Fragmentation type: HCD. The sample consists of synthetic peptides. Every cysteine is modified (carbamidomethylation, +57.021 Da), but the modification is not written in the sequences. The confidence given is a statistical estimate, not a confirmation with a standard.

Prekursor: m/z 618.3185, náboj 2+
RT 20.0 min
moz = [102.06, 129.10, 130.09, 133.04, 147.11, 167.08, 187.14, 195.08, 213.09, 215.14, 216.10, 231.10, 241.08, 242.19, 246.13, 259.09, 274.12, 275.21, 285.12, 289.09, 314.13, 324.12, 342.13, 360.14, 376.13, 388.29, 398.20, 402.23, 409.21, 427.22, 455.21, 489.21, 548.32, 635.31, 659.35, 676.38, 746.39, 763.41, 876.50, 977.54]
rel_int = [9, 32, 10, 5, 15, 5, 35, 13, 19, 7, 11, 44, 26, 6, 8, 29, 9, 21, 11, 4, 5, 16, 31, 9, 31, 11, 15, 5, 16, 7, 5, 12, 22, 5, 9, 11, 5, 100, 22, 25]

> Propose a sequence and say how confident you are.
1) EETISQCLKK (99%)

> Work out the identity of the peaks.
102.06 = a1; 129.10 = y1-H2O; 130.09 = y1-NH3; 133.04 = imm. C(cam); 147.11 = y1; 187.14 = internal TI-CO; 215.14 = internal TI; 216.10 = internal SQ; 231.10 = a2; 241.08 = b2-H2O; 242.19 = internal LK; 246.13 = internal CL-CO; 259.09 = b2; 274.12 = internal CL; 275.21 = y2; 289.09 = internal QC; 342.13 = b3-H2O; 360.14 = b3; 376.13 = internal SQC; 388.29 = y3; 455.21 = b4-H2O; 489.21 = internal ISQC; 548.32 = y4; 659.35 = y5-NH3; 676.38 = y5; 746.39 = y6-NH3; 763.41 = y6; 876.50 = y7; 977.54 = y8

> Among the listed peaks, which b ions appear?
b2 and b3.

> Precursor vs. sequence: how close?
Theoretical m/z = 618.3186, thus error = -0.2 ppm.

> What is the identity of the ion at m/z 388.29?
Identity of m/z 388.29: y3 - the last 3 residues (LKK), charge 1+.